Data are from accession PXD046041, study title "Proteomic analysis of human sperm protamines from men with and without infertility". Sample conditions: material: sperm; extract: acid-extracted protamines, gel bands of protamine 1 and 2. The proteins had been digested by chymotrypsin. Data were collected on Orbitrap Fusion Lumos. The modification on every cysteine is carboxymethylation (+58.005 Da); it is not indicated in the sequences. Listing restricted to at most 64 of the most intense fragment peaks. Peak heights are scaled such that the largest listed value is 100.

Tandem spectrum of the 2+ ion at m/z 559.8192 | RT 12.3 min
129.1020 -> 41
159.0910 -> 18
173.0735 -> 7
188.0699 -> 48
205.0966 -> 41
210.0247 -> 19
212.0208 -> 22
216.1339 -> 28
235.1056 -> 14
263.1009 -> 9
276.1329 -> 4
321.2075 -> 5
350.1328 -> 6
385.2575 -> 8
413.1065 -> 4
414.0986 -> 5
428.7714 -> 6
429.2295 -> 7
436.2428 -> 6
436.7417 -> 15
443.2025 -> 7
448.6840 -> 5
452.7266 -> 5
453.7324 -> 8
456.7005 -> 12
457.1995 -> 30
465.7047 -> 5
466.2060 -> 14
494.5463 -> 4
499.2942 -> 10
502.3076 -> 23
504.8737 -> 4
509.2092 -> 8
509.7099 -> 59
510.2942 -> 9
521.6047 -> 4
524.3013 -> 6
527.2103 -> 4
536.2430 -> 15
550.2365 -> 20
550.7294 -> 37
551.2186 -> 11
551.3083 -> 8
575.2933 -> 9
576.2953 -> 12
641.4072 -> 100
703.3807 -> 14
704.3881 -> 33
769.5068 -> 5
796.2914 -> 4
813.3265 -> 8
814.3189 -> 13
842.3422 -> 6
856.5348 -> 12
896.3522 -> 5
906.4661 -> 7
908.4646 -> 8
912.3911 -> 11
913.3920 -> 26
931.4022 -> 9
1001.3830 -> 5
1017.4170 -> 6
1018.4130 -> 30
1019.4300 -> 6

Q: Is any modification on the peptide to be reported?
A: No reportable modification.

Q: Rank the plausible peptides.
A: DFSKPGIKRA - very strong

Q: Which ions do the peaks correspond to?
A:
235.1056 → a2
263.1009 → b2
321.2075 → y6^2
350.1328 → b3
385.2575 → y7^2
428.7714 → y8^2
502.3076 → y9^2
551.3083 → precursor-NH3^2
575.2933 → b5
641.4072 → y6
769.5068 → y7
856.5348 → y8

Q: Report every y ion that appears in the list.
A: y6, y7, y8 and y9.

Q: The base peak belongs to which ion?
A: For m/z 641.4072, the assignment is y6: the last 6 residues (PGIKRA), charge 1+.

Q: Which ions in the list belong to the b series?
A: b2, b3 and b5.